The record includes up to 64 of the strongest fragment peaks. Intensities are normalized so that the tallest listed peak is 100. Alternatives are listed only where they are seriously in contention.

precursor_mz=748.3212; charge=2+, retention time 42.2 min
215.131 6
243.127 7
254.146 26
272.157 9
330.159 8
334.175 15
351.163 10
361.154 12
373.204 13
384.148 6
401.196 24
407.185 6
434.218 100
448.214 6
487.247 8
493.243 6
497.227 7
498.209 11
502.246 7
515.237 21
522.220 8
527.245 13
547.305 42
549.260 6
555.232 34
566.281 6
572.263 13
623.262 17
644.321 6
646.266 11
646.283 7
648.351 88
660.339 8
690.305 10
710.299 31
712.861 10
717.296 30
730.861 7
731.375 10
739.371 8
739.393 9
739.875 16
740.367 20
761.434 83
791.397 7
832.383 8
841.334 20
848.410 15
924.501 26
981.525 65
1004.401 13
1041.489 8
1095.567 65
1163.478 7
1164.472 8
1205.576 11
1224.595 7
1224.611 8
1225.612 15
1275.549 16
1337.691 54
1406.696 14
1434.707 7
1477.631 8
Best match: GYISAYMSTDMEK, 90%
Monoisotopic mass: 1494.6371 Da
Precursor error: -6.2 ppm
Intensity explained: 10%
Backbone bonds with an ion: 7 of 12
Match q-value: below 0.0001
Order not shown by the fragments: G1-Y2, S4-A5, D10-K13
Interpreted peaks:
215.131 6 none
243.127 7 none
254.146 26 none
272.157 9 none
330.159 8 none
334.175 15 b3
351.163 10 none
361.154 12 none
373.204 13 none
384.148 6 none
401.196 24 none
407.185 6 none
434.218 100 none
448.214 6 none
487.247 8 none
493.243 6 none
497.227 7 none
498.209 11 none
502.246 7 none
515.237 21 none
522.220 8 y4
527.245 13 none
547.305 42 none
549.260 6 none
555.232 34 none
566.281 6 none
572.263 13 none
623.262 17 y5
644.321 6 none
646.266 11 none
646.283 7 none
648.351 88 none
660.339 8 none
690.305 10 none
710.299 31 y6
712.861 10 none
717.296 30 none
730.861 7 none
731.375 10 none
739.371 8 none
739.393 9 none
739.875 16 none
740.367 20 none
761.434 83 none
791.397 7 none
832.383 8 none
841.334 20 y7
848.410 15 none
924.501 26 none
981.525 65 none
1004.401 13 y8
1041.489 8 none
1095.567 65 none
1163.478 7 none
1164.472 8 none
1205.576 11 none
1224.595 7 none
1224.611 8 none
1225.612 15 none
1275.549 16 y11
1337.691 54 none
1406.696 14 none
1434.707 7 none
1477.631 8 none

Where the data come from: enzyme=trypsin.